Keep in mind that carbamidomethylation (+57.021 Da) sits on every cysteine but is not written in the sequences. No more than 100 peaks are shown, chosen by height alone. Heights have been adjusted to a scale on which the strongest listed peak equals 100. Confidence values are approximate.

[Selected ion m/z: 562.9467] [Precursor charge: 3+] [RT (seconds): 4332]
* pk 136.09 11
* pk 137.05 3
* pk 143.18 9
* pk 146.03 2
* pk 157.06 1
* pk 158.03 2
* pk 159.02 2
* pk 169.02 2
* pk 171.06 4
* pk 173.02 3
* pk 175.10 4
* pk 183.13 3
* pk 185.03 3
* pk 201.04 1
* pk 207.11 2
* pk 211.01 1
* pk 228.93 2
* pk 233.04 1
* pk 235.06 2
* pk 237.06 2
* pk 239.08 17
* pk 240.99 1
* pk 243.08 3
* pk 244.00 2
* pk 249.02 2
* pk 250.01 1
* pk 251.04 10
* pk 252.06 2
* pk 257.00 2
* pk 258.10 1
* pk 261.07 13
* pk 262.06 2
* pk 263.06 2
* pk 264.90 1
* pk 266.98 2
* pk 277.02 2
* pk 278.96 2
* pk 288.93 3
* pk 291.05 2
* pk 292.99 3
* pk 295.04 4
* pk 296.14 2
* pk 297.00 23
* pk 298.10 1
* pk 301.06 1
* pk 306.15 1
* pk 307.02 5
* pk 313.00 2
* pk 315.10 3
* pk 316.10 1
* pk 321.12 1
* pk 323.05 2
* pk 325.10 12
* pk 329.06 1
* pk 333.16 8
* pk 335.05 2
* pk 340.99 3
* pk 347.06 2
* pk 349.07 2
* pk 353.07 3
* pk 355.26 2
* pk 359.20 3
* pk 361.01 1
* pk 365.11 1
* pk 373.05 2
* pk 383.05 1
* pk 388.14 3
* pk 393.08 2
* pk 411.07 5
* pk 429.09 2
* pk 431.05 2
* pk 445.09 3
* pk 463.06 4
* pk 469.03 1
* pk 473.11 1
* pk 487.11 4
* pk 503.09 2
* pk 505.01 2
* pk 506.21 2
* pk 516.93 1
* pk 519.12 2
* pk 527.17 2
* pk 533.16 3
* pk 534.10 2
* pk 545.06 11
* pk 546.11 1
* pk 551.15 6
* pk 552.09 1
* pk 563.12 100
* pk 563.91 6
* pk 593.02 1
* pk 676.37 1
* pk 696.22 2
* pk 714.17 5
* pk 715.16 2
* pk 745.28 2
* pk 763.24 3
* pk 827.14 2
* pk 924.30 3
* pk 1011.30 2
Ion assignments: Y immonium 136.09, a2 143.18, y3 333.16, y4 551.15, y5 714.17, y1 175.10, b2 171.06, b9++ 487.11, y4-H2O 533.16, y3-H2O 315.10, y7 924.30, b7 763.24, y5 M+1 715.16, b7-H2O 745.28, y5-H2O 696.22, y4 M+1 552.09, b6 676.37, y1-H2O 157.06
Rank 1: GIDDKFSPLYW(diox)SAR [90%]
Modifications: dioxidation on W11 | Precursor mass error: +7.9 ppm | Matched intensity: 18% | Backbone bonds with an ion: 7 of 13 | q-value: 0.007 | Measured neutral mass: 1685.818 Da | Residues whose order the peaks leave open: G1-I2, D3-F6, P8-L9, S12-A13

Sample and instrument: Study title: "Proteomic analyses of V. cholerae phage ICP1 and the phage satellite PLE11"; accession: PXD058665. The study covers Vibrio cholerae O1 biovar El Tor str. N16961 and Vibrio phage ICP1_2006_E. The sample: strain: ICP1_2006_Dha_E deltaCRISPR deltacas2-3; material: purified ICP1 virions; genotype: PLE-negative host; treatment: infection with ICP1_2006_Dha_E deltaCRISPR deltacas2-3 at MOI 2.5. The protease here was trypsin. The measurements used Orbitrap Fusion Lumos as the mass spectrometer and HCD for fragmentation. Fragment m/z values are accurate only to about 0.5.